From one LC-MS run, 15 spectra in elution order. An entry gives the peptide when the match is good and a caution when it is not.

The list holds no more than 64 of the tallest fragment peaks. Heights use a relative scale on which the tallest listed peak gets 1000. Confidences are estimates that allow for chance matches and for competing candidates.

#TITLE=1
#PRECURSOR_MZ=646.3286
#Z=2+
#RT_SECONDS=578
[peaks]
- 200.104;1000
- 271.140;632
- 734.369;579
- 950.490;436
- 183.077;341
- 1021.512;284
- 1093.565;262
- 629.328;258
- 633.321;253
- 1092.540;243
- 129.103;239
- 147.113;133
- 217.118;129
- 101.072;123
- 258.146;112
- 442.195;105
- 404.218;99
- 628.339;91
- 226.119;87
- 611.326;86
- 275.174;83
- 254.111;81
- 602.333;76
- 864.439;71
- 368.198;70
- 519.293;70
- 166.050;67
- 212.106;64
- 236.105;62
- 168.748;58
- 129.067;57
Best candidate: QAAATAASTAQ[+0.9840]TAK
Confidence: likely, 70%
Observed mass: 1290.643 Da
Explained peaks:
200.10: b2
271.14: b3
950.49: y10
183.08: b2-NH3
1021.51: y11
1092.54: y12
129.10: y1-H2O
147.11: y1
101.07: a1
254.11: b3-NH3

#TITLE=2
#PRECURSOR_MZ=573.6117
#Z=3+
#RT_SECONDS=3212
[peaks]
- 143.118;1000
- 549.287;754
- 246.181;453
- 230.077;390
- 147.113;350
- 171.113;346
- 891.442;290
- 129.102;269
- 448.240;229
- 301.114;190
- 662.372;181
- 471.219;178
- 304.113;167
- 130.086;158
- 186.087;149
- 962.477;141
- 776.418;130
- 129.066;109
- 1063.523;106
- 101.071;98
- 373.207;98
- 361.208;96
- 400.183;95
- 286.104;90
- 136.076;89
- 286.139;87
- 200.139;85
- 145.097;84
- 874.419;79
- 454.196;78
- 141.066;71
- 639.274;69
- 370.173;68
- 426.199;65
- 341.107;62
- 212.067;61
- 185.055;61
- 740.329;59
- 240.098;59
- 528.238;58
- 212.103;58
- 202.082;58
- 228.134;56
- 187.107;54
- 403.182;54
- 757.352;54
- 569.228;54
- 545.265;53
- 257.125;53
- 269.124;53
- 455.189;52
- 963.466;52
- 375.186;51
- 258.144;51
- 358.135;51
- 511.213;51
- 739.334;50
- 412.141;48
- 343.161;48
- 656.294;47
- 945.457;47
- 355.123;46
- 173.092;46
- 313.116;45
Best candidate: AVDNAGQTAN[+0.9840]NITSDVK
Confidence: very likely, 90%
Other candidates: AVDNAGQTANN[+0.9840]ITSDVK, long shot, 10%
Localization is not certain.
Molecular formula: C69H115N21O30
Share of listed intensity explained: 85%
Bond coverage: 15 of 16
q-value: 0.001
Source protein: Antifreeze protein (D9Q98_007846, A0A9D4THN4)
Protein's organism: Chlorella vulgaris
Observed mass: 1717.813 Da
Order not shown by the fragments: A1-V2
Explained peaks for the leading candidate:
143.12: a2
549.29: y5
246.18: y2
230.08: internal DN
147.11: y1
171.11: b2
891.44: y8
129.10: y1-H2O
448.24: y4
301.11: internal DNA
662.37: y6
471.22: b5
304.11: internal TSD
130.09: y1-NH3
186.09: internal NA
962.48: y9
776.42: y7
129.07: internal AG
1063.52: y10
101.07: immonium Q
361.21: y3
400.18: b4
286.10: internal TSD-H2O
286.14: b3
200.14: internal NI-CO
145.10: internal TA-CO
874.42: y8-NH3
454.20: b5-NH3
639.27: b7-NH3
528.24: b6
202.08: internal DN-CO
228.13: internal NI
403.18: internal TSDV
757.35: b8
257.13: internal AGQ
258.14: a3
358.14: internal DNAG
511.21: b6-NH3
739.33: b8-H2O
343.16: internal N[+0.9840]NI
656.29: b7
945.46: y9-NH3
173.09: internal TA

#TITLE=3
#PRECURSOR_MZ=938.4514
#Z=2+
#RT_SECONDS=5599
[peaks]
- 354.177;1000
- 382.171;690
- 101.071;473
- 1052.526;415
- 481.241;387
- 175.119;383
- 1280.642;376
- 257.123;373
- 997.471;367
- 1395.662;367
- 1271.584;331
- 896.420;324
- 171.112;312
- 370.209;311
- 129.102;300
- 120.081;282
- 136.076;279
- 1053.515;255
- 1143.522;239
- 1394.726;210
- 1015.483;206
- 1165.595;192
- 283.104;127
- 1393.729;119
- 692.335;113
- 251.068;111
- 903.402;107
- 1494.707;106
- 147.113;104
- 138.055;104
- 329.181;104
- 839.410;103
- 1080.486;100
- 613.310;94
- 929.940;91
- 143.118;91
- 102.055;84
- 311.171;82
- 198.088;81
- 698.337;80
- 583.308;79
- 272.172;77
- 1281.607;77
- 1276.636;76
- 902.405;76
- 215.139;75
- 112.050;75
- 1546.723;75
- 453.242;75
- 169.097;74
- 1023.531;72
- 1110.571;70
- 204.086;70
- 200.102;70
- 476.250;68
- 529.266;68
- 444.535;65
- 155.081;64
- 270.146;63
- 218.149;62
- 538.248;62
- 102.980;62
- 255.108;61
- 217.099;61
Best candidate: LSQFQGAGAISSDAYFGR isolated at M+1
Confidence: likely, 75%
Observed mass: 1874.888 Da (M+1 peak)
Explained peaks:
101.07: immonium Q
175.12: y1
257.12: internal QGA
997.47: y9-H2O
1271.58: y13
120.08: immonium F
136.08: immonium Y
1015.48: y9
903.40: y8 13C
329.18: b3
613.31: y5
311.17: b3-H2O
902.41: y8
1546.72: y15
200.10: internal AGA
476.25: b4

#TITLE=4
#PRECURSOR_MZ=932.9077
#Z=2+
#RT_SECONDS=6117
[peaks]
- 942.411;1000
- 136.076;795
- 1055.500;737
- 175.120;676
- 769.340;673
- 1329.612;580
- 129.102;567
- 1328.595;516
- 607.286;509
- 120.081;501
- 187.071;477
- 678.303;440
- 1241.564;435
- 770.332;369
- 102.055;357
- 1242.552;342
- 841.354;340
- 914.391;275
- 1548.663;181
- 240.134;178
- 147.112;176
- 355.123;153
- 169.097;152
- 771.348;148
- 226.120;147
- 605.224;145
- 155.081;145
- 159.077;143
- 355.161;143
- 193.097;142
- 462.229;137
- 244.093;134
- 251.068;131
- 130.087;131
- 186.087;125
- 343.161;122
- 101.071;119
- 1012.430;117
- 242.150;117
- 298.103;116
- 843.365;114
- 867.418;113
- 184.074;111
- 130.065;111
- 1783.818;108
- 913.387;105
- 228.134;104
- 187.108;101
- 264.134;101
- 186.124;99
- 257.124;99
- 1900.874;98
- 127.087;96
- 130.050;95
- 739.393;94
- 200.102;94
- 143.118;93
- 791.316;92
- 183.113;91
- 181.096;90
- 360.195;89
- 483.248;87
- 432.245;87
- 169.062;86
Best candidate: EGEGYSWLTYSETGER isolated at M+1
Confidence: near certain, 99%
Molecular formula: C81H114N20O31
Share of listed intensity explained: 44%
Bond coverage: 9 of 15
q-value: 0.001
Source protein: Long-chain-fatty-acid--CoA ligase (D9Q98_005564, A0A9D4YVZ4)
Protein's organism: Chlorella vulgaris
Observed mass: 1863.801 Da (M+1 peak)
Order not shown by the fragments: E1-G2, E3-Y5, S11-E12, T13-E15
Explained peaks:
942.41: y8
136.08: immonium Y
1055.50: y9
175.12: y1
1328.60: y11
187.07: b2
678.30: y6
1241.56: y10
102.06: a1
841.35: y7
355.12: b4-H2O
605.22: b6-H2O
159.08: a2
462.23: y4
244.09: internal GEG
298.10: b3-H2O
169.06: b2-H2O

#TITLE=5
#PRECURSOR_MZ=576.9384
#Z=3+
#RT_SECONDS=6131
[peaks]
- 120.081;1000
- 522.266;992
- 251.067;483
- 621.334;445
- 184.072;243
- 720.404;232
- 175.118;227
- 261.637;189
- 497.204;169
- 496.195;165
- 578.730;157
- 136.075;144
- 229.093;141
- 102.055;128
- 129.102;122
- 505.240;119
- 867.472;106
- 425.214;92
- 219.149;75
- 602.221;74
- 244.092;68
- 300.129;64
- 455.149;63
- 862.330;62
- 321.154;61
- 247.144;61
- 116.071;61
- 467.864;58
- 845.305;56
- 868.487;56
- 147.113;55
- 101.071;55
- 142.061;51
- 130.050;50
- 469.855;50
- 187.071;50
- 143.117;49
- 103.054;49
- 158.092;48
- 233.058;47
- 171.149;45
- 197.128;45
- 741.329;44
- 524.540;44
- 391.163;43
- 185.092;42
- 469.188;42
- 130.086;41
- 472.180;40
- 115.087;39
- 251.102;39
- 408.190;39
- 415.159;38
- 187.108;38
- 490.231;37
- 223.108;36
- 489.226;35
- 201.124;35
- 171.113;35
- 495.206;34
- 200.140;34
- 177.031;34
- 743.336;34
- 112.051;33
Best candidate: [+57.0215]-GNADGFGGEFVVPSYR
Confidence: likely, 70%
Observed mass: 1727.793 Da
Explained peaks:
120.08: immonium F
522.27: y4
621.33: y5
720.40: y6
175.12: y1
261.64: y4++
136.08: immonium Y
229.09: b2
102.06: immonium E
505.24: y4-NH3
867.47: y7
425.21: y3
219.15: internal FV-CO
602.22: b6-NH3
244.09: internal ADG
300.13: b3
455.15: b5-NH3
862.33: b9
321.15: y2-NH3
247.14: internal FV
845.31: b9-NH3
187.07: internal AD
158.09: y1-NH3
197.13: internal VP
391.16: internal ADGF
185.09: internal PS
472.18: b5
251.10: internal SY
408.19: y3-NH3
415.16: b4
223.11: internal SY-CO

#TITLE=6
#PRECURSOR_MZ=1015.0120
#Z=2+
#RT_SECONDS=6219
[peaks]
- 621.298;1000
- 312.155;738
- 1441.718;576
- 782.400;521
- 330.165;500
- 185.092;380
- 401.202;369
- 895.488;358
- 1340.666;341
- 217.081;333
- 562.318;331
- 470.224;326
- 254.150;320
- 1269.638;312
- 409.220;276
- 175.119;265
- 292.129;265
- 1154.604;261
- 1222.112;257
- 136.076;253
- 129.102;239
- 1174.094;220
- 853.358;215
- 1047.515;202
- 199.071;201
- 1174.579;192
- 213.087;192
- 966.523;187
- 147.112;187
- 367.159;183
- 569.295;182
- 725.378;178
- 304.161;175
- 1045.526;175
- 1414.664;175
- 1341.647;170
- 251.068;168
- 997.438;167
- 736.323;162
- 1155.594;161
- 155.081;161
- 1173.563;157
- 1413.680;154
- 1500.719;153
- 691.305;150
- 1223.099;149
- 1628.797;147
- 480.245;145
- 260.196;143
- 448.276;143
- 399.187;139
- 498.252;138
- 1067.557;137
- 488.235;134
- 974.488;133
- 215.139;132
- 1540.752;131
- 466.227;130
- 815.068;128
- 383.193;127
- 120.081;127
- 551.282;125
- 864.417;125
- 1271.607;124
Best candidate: DTLASVTADSTALGYNTSLK isolated at M+1
Confidence: near certain, 99%
Molecular formula: C86H142N22O34
Share of listed intensity explained: 47%
Bond coverage: 16 of 19
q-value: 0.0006
Source protein: Large ribosomal subunit protein uL6 alpha-beta domain-containing protein (D9Q98_000867, A0A9D4U043)
Protein's organism: Chlorella vulgaris
Observed mass: 2028.009 Da (M+1 peak)
Order not shown by the fragments: D1-T2, S10-T11, T17-S18
Explained peaks:
312.16: b3-H2O
1441.72: y14
782.40: y7
330.17: b3
401.20: b4
895.49: y8
1340.67: y13
217.08: b2
562.32: y5
470.22: b5-H2O
1269.64: y12
1154.60: y11
136.08: immonium Y
129.10: y1-H2O
199.07: b2-H2O
966.52: y9
147.11: y1
569.30: b6-H2O
725.38: y6
260.20: y2
448.28: y4
488.24: b5
215.14: internal TL
383.19: b4-H2O

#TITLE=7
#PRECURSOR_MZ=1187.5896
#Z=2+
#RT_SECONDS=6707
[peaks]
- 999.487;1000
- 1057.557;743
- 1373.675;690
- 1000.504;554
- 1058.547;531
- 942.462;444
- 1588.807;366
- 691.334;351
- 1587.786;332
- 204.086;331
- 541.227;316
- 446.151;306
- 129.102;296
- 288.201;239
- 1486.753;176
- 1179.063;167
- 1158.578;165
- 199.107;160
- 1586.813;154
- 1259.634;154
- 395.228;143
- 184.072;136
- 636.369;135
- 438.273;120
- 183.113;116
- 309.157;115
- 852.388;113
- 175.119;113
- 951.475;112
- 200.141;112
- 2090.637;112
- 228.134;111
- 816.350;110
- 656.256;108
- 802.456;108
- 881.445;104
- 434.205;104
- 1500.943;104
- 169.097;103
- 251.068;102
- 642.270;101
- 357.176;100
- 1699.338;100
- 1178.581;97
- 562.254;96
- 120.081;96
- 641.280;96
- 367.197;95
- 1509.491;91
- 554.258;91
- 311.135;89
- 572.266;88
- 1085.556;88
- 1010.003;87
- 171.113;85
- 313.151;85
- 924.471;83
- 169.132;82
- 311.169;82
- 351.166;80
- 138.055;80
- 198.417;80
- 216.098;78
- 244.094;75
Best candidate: QVTGGDDLTINTTPEATIEELR isolated at M+1
Confidence: very likely, 90%
Molecular formula: C99H165N27O40
Share of listed intensity explained: 34%
Bond coverage: 9 of 21
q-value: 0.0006
Source protein: Ubiquilin (D9Q98_003187, A0A9D4YZ68)
Protein's organism: Chlorella vulgaris
Observed mass: 2373.165 Da (M+1 peak)
Order not shown by the fragments: Q1-V2, T3-L8, P14-E20
Explained peaks:
1057.56: y9
1373.68: y12
1000.50: b10
1587.79: y14
541.23: b6-NH3
288.20: y2
1486.75: y13
1158.58: y10
1259.63: y11
175.12: y1
200.14: a2
228.13: b2
656.26: b7-NH3
1178.58: prec-NH3++
311.17: b3-H2O
216.10: internal TGG

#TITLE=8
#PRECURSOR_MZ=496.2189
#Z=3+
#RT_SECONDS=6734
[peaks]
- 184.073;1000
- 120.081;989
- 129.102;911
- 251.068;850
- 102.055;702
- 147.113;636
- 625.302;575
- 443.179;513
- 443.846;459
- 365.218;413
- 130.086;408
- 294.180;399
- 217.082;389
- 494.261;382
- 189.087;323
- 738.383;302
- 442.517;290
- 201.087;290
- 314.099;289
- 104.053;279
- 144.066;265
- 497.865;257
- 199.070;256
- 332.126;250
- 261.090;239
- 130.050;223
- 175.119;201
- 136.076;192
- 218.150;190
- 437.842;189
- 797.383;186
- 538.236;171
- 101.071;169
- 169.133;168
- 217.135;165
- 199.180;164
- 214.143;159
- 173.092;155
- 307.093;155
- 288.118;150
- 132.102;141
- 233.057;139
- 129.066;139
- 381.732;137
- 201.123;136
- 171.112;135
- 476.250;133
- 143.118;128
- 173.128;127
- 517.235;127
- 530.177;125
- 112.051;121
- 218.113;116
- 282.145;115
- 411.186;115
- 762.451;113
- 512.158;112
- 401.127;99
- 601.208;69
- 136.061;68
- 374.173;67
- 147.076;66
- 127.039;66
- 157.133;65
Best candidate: DTDSEAELMEAFK isolated at M+1
Confidence: near certain, 99%
Molecular formula: C62H96N14O26S
Share of listed intensity explained: 48%
Bond coverage: 7 of 12
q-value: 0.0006
Source protein: Calmodulin (D9Q98_005101, A0A9D4TNT3)
Protein's organism: Chlorella vulgaris
Observed mass: 1485.635 Da (M+1 peak)
Order not shown by the fragments: D1-T2, D3-E7
Explained peaks:
120.08: immonium F
129.10: y1-H2O
102.06: immonium E
147.11: y1
625.30: y5
365.22: y3
130.09: y1-NH3
294.18: y2
217.08: b2
494.26: y4
189.09: a2
738.38: y6
314.10: b3-H2O
104.05: immonium M
199.07: b2-H2O
332.13: internal MEA
288.12: internal SEA
476.25: y4-H2O
530.18: b5-H2O
401.13: b4-H2O
601.21: b6-H2O
374.17: internal ELM

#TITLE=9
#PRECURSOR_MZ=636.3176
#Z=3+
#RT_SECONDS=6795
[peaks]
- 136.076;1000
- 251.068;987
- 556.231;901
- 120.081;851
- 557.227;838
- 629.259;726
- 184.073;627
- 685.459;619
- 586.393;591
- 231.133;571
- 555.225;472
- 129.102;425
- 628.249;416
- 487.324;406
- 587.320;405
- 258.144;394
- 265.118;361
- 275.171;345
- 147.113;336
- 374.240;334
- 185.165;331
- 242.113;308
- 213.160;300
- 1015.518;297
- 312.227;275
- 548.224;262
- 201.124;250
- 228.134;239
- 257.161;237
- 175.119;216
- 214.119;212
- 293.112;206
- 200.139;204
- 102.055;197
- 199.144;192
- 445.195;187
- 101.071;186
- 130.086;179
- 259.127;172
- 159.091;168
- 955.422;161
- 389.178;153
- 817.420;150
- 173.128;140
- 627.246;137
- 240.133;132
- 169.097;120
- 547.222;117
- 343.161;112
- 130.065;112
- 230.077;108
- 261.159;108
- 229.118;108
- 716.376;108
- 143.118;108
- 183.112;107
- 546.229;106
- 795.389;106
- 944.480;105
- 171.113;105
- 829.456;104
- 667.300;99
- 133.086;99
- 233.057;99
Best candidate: YEDN[+0.9840]GDSVNNLVVLVQK
Confidence: toss-up, 60%
Other candidates: YEDNGDSVN[+0.9840]NLVVLVQK, long shot, 15%; YEDNGDSVNN[+0.9840]LVVLVQK, long shot, 10%
Localization is not certain.
Source protein: PsbP C-terminal domain-containing protein (D9Q98_003781, A0A9D4YXG9)
Protein's organism: Chlorella vulgaris
Observed mass: 1905.931 Da
Explained peaks for the leading candidate:
136.08: immonium Y
685.46: y6
586.39: y5
129.10: y1-H2O
487.32: y4
258.14: y2-NH3
265.12: a2
275.17: y2
147.11: y1
374.24: y3
312.23: internal LVV
257.16: y2-H2O
293.11: b2
102.06: immonium E
101.07: immonium Q
130.09: y1-NH3

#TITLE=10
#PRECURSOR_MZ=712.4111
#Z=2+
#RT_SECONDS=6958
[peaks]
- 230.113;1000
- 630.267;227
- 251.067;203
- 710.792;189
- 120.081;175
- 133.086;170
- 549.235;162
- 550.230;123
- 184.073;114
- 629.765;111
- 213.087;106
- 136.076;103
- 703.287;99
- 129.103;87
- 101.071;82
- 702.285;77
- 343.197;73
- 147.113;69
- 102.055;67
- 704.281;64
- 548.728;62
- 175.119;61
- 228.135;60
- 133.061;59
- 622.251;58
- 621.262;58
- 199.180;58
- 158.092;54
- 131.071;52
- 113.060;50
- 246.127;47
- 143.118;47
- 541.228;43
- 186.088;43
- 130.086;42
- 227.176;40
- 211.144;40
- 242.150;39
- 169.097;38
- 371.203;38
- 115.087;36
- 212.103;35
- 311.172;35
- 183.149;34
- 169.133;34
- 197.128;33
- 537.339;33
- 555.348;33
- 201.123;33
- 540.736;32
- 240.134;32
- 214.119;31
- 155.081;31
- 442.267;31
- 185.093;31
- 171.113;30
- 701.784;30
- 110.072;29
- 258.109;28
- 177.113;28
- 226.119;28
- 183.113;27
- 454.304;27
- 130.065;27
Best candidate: LLAGVTIAEGGVLPN
Confidence: near certain, 99%
Molecular formula: C64H110N16O20
Share of listed intensity explained: 34%
Bond coverage: 7 of 14
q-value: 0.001
Observed mass: 1422.808 Da
Order not shown by the fragments: A3-V5, I7-G11
Explained peaks:
230.11: y2
213.09: y2-NH3
343.20: y3
102.06: immonium E
228.14: internal AGV
133.06: y1
199.18: a2
227.18: b2
242.15: internal LAG
212.10: y2-H2O
537.34: b6-H2O
555.35: b6
214.12: internal GGV
442.27: y4
258.11: internal AEG
454.30: b5

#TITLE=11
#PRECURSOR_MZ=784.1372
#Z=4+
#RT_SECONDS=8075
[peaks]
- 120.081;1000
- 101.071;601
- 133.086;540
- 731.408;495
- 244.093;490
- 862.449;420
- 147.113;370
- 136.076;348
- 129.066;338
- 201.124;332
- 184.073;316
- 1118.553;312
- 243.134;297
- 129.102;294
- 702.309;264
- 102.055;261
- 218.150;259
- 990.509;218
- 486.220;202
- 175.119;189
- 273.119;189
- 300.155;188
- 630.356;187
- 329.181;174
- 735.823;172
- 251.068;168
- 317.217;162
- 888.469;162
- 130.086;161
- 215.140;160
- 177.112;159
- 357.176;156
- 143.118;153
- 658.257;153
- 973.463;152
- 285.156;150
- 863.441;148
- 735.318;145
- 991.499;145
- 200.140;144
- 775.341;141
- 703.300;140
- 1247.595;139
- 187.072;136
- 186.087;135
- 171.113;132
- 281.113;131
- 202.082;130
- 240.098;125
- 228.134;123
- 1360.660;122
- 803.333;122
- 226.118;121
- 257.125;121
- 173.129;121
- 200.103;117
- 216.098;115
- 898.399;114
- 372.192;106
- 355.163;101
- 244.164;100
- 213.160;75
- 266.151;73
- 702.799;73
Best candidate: GADLESTELEGANLSNAVLEGAQMTNAQVAK isolated at M+2
Confidence: very likely, 85%
Molecular formula: C129H215N37O51S
Share of listed intensity explained: 50%
Bond coverage: 14 of 30
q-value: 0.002
Source protein: Uncharacterized protein (D9Q98_006680, A0A9D4TKM9)
Protein's organism: Chlorella vulgaris
Observed mass: 3132.520 Da (M+2 peak)
Order not shown by the fragments: G1-A2, S6-E8, L9-L19, G21-A22, N26-Q28
Explained peaks:
101.07: a2
731.41: y7
244.09: b3
862.45: y8
147.11: y1
129.07: b2
201.12: y2-NH3
1118.55: y11
129.10: y1-H2O
102.06: immonium E
218.15: y2
990.51: y9
486.22: b5
273.12: internal SNA
300.16: internal ADL
630.36: y6
329.18: a4
317.22: y3
130.09: y1-NH3
357.18: b4
973.46: y9-NH3
285.16: internal NAV
200.14: y2-H2O
1247.60: y12
803.33: b8
257.13: internal GAQ
216.10: a3

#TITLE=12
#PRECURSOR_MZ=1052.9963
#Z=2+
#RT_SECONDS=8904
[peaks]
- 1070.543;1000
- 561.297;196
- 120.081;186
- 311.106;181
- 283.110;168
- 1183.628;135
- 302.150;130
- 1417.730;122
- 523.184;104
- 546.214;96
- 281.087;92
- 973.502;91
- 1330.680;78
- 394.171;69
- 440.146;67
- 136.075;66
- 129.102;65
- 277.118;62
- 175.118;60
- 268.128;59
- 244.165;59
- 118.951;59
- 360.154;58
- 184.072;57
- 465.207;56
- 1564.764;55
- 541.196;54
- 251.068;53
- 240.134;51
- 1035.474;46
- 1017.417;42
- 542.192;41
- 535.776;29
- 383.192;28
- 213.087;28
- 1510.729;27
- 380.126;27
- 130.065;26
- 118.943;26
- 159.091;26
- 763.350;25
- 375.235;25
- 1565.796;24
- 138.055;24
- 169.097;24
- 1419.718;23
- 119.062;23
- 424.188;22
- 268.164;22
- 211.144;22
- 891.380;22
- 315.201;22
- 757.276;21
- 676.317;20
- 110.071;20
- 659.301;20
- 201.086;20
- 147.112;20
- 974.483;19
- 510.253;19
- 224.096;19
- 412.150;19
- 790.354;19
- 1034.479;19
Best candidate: M[+31.9898]FETFSFLPPLSDGEISR
Confidence: very likely, 85%
Molecular formula: C95H141N21O31S
Share of listed intensity explained: 62%
Bond coverage: 13 of 17
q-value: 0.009
Source protein: Ribulose bisphosphate carboxylase small subunit, chloroplastic (RBCS, A0A9D4TMP7)
Protein's organism: Chlorella vulgaris
Observed mass: 2103.978 Da
Order not shown by the fragments: M1-F2, P10-L11, G14-E15, I16-S17
Explained peaks:
1070.54: y10
561.30: y5
120.08: immonium F
311.11: b2
283.11: a2
1183.63: y11
1417.73: y13
523.18: b4-H2O
973.50: y9
1330.68: y12
440.15: b3
277.12: internal FE
175.12: y1
541.20: b4
535.78: y10++
763.35: y7
375.24: y3
211.14: internal LP
757.28: b6-H2O
676.32: y6
659.30: y6-NH3
510.25: internal PPLSD
412.15: a3

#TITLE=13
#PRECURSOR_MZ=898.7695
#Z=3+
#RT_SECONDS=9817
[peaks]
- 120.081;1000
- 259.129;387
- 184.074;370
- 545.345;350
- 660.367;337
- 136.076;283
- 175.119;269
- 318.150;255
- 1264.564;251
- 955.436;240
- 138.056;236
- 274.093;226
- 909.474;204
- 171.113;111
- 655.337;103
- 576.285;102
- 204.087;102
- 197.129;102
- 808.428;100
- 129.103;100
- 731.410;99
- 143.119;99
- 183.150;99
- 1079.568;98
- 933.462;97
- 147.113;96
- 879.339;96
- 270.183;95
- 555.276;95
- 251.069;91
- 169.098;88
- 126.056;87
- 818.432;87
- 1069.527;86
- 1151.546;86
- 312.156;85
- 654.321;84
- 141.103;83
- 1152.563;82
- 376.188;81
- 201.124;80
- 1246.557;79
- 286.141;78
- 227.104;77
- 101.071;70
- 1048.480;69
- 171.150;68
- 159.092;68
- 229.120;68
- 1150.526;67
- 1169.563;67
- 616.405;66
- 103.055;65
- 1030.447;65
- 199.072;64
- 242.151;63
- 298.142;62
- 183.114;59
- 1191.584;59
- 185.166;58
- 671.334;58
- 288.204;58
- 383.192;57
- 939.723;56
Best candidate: APESAVGDLDITFLDTDDSAN[+0.9840]GSLLR isolated at M+1
Confidence: very likely, 85%
Molecular formula: C114H181N29O46
Share of listed intensity explained: 48%
Bond coverage: 14 of 25
Source protein: Plastid lipid-associated protein/fibrillin conserved domain-containing protein (D9Q98_000555, A0A9D4Z1N9)
Protein's organism: Chlorella vulgaris
Observed mass: 2693.287 Da (M+1 peak)
Order not shown by the fragments: A1-P2, S4-V6, G7-D10, I11-T12, F13-L14, D15-T16, G22-L24
Explained peaks:
120.08: immonium F
545.35: y5
660.37: y6
175.12: y1
1264.56: y12
955.44: b10
171.11: internal AV
731.41: y7
143.12: internal AV-CO
933.46: y9
555.28: b6
169.10: b2
818.43: y8
1151.55: b12-H2O
141.10: a2
376.19: internal FLD
201.12: internal SL
1246.56: y12-H2O
286.14: internal GDL
227.10: internal PE
1048.48: y10
229.12: internal DL
1169.56: b12
298.14: b3
183.11: internal SL-H2O
288.20: y2

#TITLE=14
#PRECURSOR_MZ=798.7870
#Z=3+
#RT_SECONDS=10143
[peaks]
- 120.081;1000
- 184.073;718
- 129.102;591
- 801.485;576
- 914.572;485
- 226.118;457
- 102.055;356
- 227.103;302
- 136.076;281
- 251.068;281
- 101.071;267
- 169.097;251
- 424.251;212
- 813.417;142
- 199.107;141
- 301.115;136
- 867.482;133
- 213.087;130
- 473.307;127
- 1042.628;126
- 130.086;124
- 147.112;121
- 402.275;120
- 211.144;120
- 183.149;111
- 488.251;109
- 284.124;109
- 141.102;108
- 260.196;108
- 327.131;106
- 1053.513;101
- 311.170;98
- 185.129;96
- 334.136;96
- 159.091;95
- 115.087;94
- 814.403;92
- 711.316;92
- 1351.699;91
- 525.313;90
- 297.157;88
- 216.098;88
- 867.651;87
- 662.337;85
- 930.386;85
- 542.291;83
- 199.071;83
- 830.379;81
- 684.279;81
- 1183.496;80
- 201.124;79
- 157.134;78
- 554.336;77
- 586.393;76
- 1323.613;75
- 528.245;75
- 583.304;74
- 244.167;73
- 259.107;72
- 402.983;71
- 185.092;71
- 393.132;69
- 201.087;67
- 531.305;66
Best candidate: TNKPLLEAIEGNAQLSQLAAAIK isolated at M+1
Confidence: near certain, 98%
Molecular formula: C105H181N29O34
Share of listed intensity explained: 35%
Bond coverage: 11 of 22
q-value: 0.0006
Source protein: FAS1 domain-containing protein (D9Q98_005864, A0A9D4TXN0)
Protein's organism: Chlorella vulgaris
Observed mass: 2393.339 Da (M+1 peak)
Order not shown by the fragments: T1-N2, K3-L5, L6-A8, I9-A13, S16-Q17
Explained peaks:
129.10: y1-H2O
801.49: y8
914.57: y9
102.06: immonium E
101.07: immonium Q
301.12: internal EGN
867.48: b8
473.31: y5
1042.63: y10
130.09: y1-NH3
147.11: y1
402.28: y4
260.20: y2
1351.70: b13
216.10: b2
199.07: b2-NH3
554.34: b5
586.39: y6

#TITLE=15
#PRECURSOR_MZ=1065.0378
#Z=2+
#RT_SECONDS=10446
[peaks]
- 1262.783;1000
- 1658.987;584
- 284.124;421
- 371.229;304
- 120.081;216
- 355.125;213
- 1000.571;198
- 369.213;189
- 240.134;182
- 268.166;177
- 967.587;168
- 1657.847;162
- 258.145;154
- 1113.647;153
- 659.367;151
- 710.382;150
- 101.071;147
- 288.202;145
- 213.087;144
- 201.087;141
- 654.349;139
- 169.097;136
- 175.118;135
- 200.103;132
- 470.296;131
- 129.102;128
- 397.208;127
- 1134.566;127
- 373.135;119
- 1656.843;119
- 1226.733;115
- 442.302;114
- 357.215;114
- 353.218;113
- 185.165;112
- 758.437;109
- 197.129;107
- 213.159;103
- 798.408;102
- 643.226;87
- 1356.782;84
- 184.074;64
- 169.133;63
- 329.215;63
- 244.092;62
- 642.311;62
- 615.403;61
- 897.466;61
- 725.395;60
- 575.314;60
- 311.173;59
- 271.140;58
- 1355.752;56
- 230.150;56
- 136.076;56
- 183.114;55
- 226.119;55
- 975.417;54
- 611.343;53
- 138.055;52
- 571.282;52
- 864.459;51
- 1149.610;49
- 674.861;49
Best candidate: EDQVDDAELLELVELEIR isolated at M+1
Confidence: near certain, 99%
Molecular formula: C91H150N22O36
Share of listed intensity explained: 21%
Bond coverage: 10 of 17
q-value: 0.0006
Source protein: Elongation factor Tu (tufA, A0A650AP07)
Protein's organism: Chlorella vulgaris
Observed mass: 2128.061 Da (M+1 peak)
Order not shown by the fragments: E1-Q3, D5-A7, E11-L12, E14-E16
Explained peaks:
355.13: b3-H2O
1000.57: y8
1657.85: y14 13C
1113.65: y9
659.37: y5
101.07: immonium Q
288.20: y2
175.12: y1
373.14: b3
1656.84: y14
1226.73: y10
758.44: y6
1355.75: y11

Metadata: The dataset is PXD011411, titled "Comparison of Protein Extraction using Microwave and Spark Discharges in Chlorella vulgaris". The biological source of the sample is Chlorella vulgaris. Pellets bead-homogenised in TRIS/NaCl/TCEP buffer with CHAPS rinse; acetone precipitation, TCEP reduction, iodoacetamide alkylation, trypsin digestion, C18 stage-tip desalting; nano-LC reversed-phase C18 245 min gradient on Q Exactive, DDA Top10 HCD, label-free. Conditions of this sample: material: whole cells; treatment: spark discharge; extract: pellet; time: directly processed. Digestion protease: trypsin. Spectra were recorded on Q Exactive using HCD fragmentation.